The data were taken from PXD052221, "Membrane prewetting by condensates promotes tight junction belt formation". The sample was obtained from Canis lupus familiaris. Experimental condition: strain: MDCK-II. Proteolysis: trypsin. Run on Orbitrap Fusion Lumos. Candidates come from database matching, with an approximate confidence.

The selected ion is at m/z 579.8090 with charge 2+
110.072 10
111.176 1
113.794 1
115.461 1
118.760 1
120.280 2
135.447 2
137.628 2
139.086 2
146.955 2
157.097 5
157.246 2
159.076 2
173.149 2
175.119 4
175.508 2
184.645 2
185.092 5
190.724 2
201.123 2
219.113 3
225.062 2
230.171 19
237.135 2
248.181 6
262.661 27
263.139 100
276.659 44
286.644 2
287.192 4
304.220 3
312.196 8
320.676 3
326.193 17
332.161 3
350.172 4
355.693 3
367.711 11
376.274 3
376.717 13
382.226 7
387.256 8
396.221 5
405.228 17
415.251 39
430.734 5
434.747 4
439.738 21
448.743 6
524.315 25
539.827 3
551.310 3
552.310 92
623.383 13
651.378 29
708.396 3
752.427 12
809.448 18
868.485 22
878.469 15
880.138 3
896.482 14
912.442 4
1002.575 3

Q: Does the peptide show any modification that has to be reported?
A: Yep: a TMT 6/10/11-plex tag on the N-terminus.

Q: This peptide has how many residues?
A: 9 amino acid residues.

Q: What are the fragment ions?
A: 263.139 y2; 552.310 b3; 415.251 b2; 651.378 b4; 524.315 a3; 868.485 a7; 439.738 b7-H2O^2; 230.171 whole tag; 809.448 b6; 405.228 b6^2; 326.193 b4^2; 878.469 b7-H2O; 896.482 b7; 376.717 b5^2; 623.383 a4; 752.427 b5; 367.711 b5-H2O^2; 110.072 immonium H; 387.256 a2; 448.743 b7^2; 157.097 int SP-CO; 185.092 int SP; 396.221 b6-H2O^2; 287.192 b1; 350.172 y3; 332.161 y3-H2O; 237.135 int HV; 159.076 int TG; 201.123 int VT

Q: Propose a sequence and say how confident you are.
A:
* (+229.16)-GQHVTGSPF 0.99

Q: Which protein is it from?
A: Filamin B (FLNB, A0A8C0PEU4), residues 2204 to 2212.